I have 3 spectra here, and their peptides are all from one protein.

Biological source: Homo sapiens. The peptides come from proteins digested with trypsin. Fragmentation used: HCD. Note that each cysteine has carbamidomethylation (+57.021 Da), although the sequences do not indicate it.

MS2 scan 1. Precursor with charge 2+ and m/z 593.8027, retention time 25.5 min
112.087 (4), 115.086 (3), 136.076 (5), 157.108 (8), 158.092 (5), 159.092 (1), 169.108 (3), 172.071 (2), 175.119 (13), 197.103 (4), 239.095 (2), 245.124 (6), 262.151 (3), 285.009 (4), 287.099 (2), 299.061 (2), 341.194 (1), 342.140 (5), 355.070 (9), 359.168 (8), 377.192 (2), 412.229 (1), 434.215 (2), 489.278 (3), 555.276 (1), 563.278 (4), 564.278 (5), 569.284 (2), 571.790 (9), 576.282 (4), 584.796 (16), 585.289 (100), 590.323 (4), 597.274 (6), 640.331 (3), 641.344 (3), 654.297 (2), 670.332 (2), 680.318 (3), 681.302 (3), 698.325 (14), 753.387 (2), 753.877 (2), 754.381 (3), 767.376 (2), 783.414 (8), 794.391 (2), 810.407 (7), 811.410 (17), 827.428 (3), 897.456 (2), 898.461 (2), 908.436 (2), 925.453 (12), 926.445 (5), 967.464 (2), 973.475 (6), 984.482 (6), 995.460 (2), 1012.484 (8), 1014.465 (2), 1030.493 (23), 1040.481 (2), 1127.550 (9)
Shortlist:
#1 RGYGYTINSR (0.99)
Fragment annotation:
m/z 585.289: precursor-NH3++
m/z 1030.493: y9+
m/z 811.410: b7+
m/z 584.796: precursor-H2O++
m/z 698.325: b6+
m/z 175.119: y1+
m/z 925.453: b8+
m/z 1012.484: b9+
m/z 359.168: y3-NH3+
m/z 783.414: a7+
m/z 157.108: y1-H2O+
m/z 810.407: y7+
m/z 245.124: y2-NH3+
m/z 973.475: y8+
m/z 984.482: a9+
m/z 597.274: b5+
m/z 158.092: y1-NH3+
m/z 136.076: imm Y
m/z 590.323: y5+
m/z 112.087: imm R-NH3
m/z 197.103: b2-NH3+
m/z 680.318: b6-H2O+
m/z 489.278: y4+
m/z 681.302: b6-NH3+
m/z 262.151: y2+
m/z 898.461: a8+ M+1
m/z 995.460: b9-NH3+
m/z 897.456: a8+
m/z 377.192: b3+
m/z 753.387: y6+
m/z 569.284: a5+
m/z 670.332: a6+
m/z 434.215: b4+

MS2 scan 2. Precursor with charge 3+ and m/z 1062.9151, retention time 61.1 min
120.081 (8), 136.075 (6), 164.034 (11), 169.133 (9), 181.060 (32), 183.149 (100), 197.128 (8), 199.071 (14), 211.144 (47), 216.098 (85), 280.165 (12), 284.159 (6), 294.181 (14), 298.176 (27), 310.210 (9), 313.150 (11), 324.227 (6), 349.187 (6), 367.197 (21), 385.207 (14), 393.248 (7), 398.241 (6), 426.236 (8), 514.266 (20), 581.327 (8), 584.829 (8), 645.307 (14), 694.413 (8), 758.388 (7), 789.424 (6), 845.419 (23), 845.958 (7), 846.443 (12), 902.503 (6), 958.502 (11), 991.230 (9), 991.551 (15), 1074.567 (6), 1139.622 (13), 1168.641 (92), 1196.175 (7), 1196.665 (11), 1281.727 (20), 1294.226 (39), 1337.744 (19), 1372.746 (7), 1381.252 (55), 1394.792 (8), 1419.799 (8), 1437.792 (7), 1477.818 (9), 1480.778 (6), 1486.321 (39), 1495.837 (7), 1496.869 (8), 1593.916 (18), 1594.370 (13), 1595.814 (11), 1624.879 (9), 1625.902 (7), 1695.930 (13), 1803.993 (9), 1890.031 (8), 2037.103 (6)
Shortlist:
#1 SQPISSPVILQFGHAETLLPLLSLMGYFK (0.99)
Fragment annotation:
m/z 183.149: PI-CO internal
m/z 1168.641: y10+
m/z 216.098: b2+
m/z 1381.252: y25++
m/z 211.144: PI internal
m/z 1486.321: y27++
m/z 1294.226: y23++
m/z 298.176: PIS internal
m/z 845.419: y7+
m/z 514.266: y4+
m/z 1281.727: y11+
m/z 1337.744: y24++
m/z 385.207: PISS internal
m/z 294.181: y2+
m/z 645.307: y5+
m/z 199.071: b2-NH3+
m/z 1695.930: y15+
m/z 1139.622: y20++
m/z 846.443: b16++
m/z 280.165: PIS-H2O internal
m/z 958.502: y8+
m/z 313.150: b3+
m/z 169.133: PV-CO internal
m/z 1624.879: y14+
m/z 1477.818: y27-NH3++
m/z 310.210: PVI internal
m/z 581.327: PISSPV internal
m/z 426.236: b4+
m/z 197.128: PV internal
m/z 120.081: imm F
m/z 1890.031: y17+
m/z 1394.792: y12+
m/z 584.829: y10++
m/z 1437.792: y26++
m/z 1372.746: y25-NH3++
m/z 1495.837: y13+
m/z 758.388: y6+
m/z 1196.175: y21++
m/z 1074.567: y19-NH3++
m/z 2037.103: y18+
m/z 324.227: LLP internal
m/z 398.241: a4+
m/z 284.159: SPV internal
m/z 136.075: imm Y

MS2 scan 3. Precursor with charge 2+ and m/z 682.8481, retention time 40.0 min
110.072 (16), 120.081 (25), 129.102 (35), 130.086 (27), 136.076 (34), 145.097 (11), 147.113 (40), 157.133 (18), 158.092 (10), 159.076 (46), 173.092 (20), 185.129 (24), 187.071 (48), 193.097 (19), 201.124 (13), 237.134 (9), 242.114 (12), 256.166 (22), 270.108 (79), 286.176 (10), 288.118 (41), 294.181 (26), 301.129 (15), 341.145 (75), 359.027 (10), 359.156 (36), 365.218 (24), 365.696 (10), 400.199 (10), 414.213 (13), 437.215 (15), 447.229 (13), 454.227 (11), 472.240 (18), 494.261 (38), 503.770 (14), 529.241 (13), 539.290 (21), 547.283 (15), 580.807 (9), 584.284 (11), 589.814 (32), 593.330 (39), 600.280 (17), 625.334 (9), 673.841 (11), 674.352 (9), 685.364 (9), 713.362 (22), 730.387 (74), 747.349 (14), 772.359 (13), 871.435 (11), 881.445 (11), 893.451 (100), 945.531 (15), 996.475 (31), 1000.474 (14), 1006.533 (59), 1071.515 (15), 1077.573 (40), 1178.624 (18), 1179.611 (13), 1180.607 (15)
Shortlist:
#1 N(deam)ATALYHVEAFK (0.99)
Fragment annotation:
m/z 893.451: y7+
m/z 270.108: b3-H2O+
m/z 341.145: b4-H2O+
m/z 730.387: y6+
m/z 1006.533: y8+
m/z 187.071: b2+
m/z 159.076: a2+
m/z 288.118: b3+
m/z 147.113: y1+
m/z 1077.573: y9+
m/z 593.330: y5+
m/z 494.261: y4+
m/z 359.156: b4+
m/z 129.102: y1-H2O+
m/z 136.076: imm Y
m/z 589.814: y10++
m/z 130.086: y1-NH3+
m/z 294.181: y2+
m/z 120.081: imm F
m/z 185.129: AL internal
m/z 365.218: y3+
m/z 713.362: y6-NH3+
m/z 539.290: y9++
m/z 173.092: AT internal
m/z 1178.624: y10+
m/z 157.133: AL-CO internal
m/z 472.240: b5+
m/z 110.072: imm H
m/z 437.215: HVEA internal
m/z 1071.515: b10+
m/z 301.129: YH internal
m/z 503.770: y8++
m/z 1000.474: b9+
m/z 447.229: y7++
m/z 772.359: b7+
m/z 414.213: LYH internal
m/z 529.241: YHVE internal
m/z 871.435: b8+
m/z 145.097: AT-CO internal
m/z 673.841: precursor-H2O++
m/z 454.227: b5-H2O+
m/z 400.199: YHV internal
m/z 365.696: y6++
m/z 286.176: TAL internal
m/z 625.334: y11++
m/z 580.807: y10-H2O++
m/z 237.134: HV internal

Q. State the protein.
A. Multiple inositol polyphosphate phosphatase 1 (MINPP1, Q9UNW1).

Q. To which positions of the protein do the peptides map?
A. NATALYHVEAFK (242-253), RGYGYTINSR (325-334), SQPISSPVILQFGHAETLLPLLSLMGYFK (357-385).

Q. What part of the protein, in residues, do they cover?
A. 10%, that is 51 of 487 residues.